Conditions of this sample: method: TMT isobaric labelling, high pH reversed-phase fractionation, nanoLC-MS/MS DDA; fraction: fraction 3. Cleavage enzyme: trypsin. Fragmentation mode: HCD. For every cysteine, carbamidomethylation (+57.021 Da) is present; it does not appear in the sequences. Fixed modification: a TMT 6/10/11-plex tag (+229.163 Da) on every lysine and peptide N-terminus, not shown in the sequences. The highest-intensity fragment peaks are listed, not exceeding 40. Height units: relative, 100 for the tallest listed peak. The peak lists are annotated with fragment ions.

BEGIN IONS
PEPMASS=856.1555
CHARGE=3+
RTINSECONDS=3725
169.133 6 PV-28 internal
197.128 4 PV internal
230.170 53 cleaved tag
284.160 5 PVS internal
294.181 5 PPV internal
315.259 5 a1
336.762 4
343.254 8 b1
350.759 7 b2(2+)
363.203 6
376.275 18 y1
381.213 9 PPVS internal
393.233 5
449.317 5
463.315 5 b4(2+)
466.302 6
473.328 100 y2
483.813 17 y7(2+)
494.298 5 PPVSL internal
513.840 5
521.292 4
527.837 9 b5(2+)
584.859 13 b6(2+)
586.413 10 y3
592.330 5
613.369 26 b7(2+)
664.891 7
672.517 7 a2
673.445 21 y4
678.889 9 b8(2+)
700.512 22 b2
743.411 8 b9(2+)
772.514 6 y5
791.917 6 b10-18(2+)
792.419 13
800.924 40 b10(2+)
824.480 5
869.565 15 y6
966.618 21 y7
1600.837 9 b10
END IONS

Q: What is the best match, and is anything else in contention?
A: LKPQENGMEDPPVSLPK [almost certain]

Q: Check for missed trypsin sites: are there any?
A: None were missed.

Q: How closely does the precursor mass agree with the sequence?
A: Against the calculated m/z of 856.1554, the error is +0.1 ppm.